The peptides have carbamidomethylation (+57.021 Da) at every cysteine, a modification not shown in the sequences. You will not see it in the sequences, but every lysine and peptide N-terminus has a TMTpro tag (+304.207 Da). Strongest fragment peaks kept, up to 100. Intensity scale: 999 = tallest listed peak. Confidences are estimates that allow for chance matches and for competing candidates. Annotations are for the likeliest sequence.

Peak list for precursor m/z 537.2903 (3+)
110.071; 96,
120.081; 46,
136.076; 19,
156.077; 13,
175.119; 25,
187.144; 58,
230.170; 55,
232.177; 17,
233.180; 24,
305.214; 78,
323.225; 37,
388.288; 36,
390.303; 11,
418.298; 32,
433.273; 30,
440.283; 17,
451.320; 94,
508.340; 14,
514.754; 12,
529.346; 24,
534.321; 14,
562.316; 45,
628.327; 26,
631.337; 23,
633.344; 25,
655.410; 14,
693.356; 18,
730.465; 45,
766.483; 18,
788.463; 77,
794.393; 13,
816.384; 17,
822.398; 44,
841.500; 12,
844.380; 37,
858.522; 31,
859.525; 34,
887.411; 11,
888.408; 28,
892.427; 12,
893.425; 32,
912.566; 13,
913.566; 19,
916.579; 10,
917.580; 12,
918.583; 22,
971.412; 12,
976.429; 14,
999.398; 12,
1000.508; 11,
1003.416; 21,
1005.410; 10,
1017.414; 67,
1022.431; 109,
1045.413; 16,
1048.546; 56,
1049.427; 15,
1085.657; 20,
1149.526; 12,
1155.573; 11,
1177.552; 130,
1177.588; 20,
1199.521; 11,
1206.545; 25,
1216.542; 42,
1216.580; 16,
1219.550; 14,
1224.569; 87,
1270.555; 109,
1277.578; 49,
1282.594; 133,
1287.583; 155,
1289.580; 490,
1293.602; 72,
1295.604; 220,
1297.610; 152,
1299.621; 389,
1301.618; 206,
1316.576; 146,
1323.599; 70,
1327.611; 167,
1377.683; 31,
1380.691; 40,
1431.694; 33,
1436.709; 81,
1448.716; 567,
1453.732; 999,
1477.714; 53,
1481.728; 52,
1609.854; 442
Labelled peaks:
- y1+ +K, 451.320
- y4+ +LAM, 766.483
- y6+ +ME[Cation:Na], 1048.546
- y7+ +E, 1177.588
- b1+ +Q, 433.273
- b2+ +E, 562.316
- b3+ +M, 693.356
- b4+ +E[Cation:Na], 844.380
- a2+, 534.321
- a4+, 816.384
- parent+, 1609.854
- cleaved tag, 305.214
Sequence: QEMELAMK, carrying a sodium ion in place of a proton (+21.982 Da) at an undetermined site
Conf.: uncertain

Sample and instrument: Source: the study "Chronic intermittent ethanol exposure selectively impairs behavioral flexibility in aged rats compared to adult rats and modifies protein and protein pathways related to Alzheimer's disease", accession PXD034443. Organism of origin: Rattus norvegicus. Experimental condition: material: hippocampus; time: young adult (8 weeks old at start); tmt mix: ethanol gavage and water gavage rats; fraction: 23. Cleavage enzyme: trypsin. Instrument for these spectra: Q Exactive HF.